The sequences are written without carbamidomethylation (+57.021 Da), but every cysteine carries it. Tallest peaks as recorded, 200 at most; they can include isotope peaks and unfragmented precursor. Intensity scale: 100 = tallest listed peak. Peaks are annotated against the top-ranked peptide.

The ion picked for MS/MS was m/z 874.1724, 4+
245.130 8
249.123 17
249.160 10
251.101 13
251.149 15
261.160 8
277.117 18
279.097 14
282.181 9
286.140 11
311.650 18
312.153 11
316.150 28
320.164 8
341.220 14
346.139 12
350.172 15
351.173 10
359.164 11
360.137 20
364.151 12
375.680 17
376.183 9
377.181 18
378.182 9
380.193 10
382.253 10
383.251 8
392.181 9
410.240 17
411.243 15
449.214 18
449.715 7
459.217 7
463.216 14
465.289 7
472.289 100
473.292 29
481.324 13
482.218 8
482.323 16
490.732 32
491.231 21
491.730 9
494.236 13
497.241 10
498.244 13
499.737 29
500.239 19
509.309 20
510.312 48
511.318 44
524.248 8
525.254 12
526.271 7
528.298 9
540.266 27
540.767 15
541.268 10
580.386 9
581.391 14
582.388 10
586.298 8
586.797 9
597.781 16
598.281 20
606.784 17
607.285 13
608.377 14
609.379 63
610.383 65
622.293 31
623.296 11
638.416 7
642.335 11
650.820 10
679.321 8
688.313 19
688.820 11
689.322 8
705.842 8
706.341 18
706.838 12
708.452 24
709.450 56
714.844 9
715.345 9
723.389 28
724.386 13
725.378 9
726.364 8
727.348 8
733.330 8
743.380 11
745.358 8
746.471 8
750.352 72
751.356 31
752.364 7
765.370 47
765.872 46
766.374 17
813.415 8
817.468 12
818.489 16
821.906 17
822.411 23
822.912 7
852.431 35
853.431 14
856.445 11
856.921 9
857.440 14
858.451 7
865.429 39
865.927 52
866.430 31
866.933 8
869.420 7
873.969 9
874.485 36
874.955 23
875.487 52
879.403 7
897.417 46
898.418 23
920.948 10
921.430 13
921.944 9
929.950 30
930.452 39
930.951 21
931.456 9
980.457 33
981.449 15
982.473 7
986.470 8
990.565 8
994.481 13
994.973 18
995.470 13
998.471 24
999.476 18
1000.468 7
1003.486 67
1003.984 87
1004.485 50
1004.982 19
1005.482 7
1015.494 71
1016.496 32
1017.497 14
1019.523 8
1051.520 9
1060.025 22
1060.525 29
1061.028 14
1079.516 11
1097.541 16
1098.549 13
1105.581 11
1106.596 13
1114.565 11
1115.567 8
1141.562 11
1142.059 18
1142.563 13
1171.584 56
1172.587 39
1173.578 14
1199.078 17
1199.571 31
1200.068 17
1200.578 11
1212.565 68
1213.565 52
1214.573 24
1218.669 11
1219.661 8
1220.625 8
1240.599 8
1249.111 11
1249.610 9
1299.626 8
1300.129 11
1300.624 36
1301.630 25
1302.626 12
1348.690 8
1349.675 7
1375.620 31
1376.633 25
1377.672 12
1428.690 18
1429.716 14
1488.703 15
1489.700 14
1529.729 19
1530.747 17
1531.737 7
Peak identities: 472.289 = y4, 1003.984 = y17++ iso1, 750.352 = b6, 1015.494 = y8, 1212.565 = b10, 1003.486 = y17++, 1171.584 = y10, 1213.565 = b10 iso1, 865.927 = y15++ iso1, 1004.485 = y17++ iso2, 765.370 = y13++, 897.417 = b7, 765.872 = y13++ iso1, 865.429 = y15++, 1172.587 = y10 iso1, 930.452 = y16++ iso1, 1300.624 = y11, 852.431 = y7, 980.457 = b8-H2O, 490.732 = b8-H2O++, 1016.496 = y8 iso1, 622.293 = b5, 866.430 = y15++ iso2, 1199.571 = y20++ iso1, 751.356 = b6 iso1, 1375.620 = b11, 929.950 = y16++, 499.737 = b8++, 1060.525 = y18++ iso1, 473.292 = y4 iso1, 723.389 = y6, 316.150 = TVD internal, 540.266 = b9-H2O++, 1301.630 = y11 iso1, 1376.633 = b11 iso1, 1214.573 = b10 iso2, 998.471 = b8, 822.411 = y14++ iso1, 898.418 = b7 iso1, 1060.025 = y18++, 491.231 = b8-H2O++ iso1, 930.951 = y16++ iso2, 598.281 = b10-H2O++ iso1, 1004.982 = y17++ iso3, 688.313 = b11++, 1529.729 = y13, 500.239 = b8++ iso1, 277.117 = FE internal, 377.181 = QFT internal, 1142.059 = y19++ iso1, 994.973 = y17-NH3++, 706.341 = y12-NH3++, 449.214 = b7++, 311.650 = b5++, 999.476 = b8 iso1, 1428.690 = y12, 1199.078 = y20++, 1200.068 = y20++ iso2, 821.906 = y14++, 249.123 = FT internal, 606.784 = b10++, 766.374 = y13++ iso2, 375.680 = b6++, 1097.541 = b9, 597.781 = b10-H2O++, 1488.703 = b12, 540.767 = b9-H2O++ iso1, 251.149 = b2, 1061.028 = y18++ iso2, 1489.700 = b12 iso1, 853.431 = y7 iso1, 1017.497 = y8 iso2, 279.097 = DY internal, 463.216 = FTVD internal, 607.285 = b10++ iso1, 1142.563 = y19++ iso2, 1098.549 = b9 iso1, 994.481 = y17-H2O++, 921.430 = y16-NH3++, 251.101 = DY-CO internal, 724.386 = y6 iso1, 995.470 = y17-NH3++ iso1, 494.236 = b4, 364.151 = FES internal, 346.139 = FES-H2O internal, 706.838 = y12-NH3++ iso1, 1302.626 = y11 iso2, 1114.565 = y9, 1200.578 = y20++ iso3, 688.820 = b11++ iso1, 623.296 = b5 iso1, 1141.562 = y19++, 1079.516 = b9-H2O, 312.153 = b5++ iso1, 286.140 = EGV internal, 541.268 = b9-H2O++ iso2, 920.948 = y16-H2O++, 650.820 = y11++, 380.193 = b3, 392.181 = DYL internal, 714.844 = y12++, 378.182 = QFT internal iso1, 931.456 = y16++ iso3, 491.730 = b8-H2O++ iso2, 856.921 = y15-NH3++, 715.345 = y12++ iso1, 586.797 = y10++ iso1, 376.183 = b6++ iso1, 1051.520 = y18-NH3++, 1115.567 = y9 iso1, 261.160 = LF internal, 586.298 = y10++, 705.842 = y12-H2O++, 866.933 = y15++ iso3, 679.321 = b11-H2O++, 689.322 = b11++ iso2, 733.330 = b6-NH3, 449.715 = b7++ iso1, 752.364 = b6 iso2, 869.420 = a7, 822.912 = y14++ iso2, 879.403 = b7-H2O
Match: HIENQQFTVDYLFESLTQEGVYENHPSIR 99%
Modified residues: none | Precursor error: +0.5 ppm | Intensity explained: 70% | Source protein: JmjC domain-containing protein (NEMVEDRAFT_v1g244906, A7SFI3) | Protein positions: 327-355 | Species: Nematostella vectensis | Neutral mass: 3492.660 Da

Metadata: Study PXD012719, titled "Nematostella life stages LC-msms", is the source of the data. Sample organism: Nematostella vectensis. The protein sample was treated with trypsin for digestion. Instrument: Q Exactive (fragmentation by HCD).